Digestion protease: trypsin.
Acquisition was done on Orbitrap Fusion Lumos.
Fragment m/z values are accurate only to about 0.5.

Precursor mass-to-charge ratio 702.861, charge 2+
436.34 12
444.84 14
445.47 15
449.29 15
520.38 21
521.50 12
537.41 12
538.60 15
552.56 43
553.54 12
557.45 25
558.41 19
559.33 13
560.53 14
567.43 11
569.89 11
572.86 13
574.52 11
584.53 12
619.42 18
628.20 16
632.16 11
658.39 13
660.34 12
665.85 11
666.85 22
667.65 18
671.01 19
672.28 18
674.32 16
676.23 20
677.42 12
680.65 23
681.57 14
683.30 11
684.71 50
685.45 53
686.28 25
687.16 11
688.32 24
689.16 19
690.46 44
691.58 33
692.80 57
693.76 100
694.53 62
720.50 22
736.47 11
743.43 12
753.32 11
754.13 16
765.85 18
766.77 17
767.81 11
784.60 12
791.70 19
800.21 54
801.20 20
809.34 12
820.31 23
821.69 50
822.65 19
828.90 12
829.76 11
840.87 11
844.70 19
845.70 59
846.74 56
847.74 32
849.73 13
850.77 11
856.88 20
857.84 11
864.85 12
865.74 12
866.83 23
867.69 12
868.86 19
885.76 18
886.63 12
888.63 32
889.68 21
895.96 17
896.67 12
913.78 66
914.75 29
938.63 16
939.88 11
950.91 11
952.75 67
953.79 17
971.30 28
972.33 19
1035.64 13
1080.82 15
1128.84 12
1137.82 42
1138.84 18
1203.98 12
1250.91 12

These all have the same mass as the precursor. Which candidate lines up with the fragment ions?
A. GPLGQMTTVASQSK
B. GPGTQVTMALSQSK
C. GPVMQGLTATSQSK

The answer is A.

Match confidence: 99%
Peak labels:
- 436.34: b5-NH3+
- 449.29: y4+
- 520.38: y5+
- 567.43: b6-NH3+
- 584.53: b6+
- 619.42: y6+
- 685.45: b7+
- 686.28: b7+ isotope
- 693.76: p-H2O++
- 720.50: y7+
- 821.69: y8+
- 822.65: y8+ isotope
- 885.76: b9+
- 886.63: b9+ isotope
- 938.63: b10-H2O+
- 952.75: y9+
- 953.79: y9+ isotope
- 1080.82: y10+
- 1137.82: y11+
- 1138.84: y11+ isotope
- 1250.91: y12+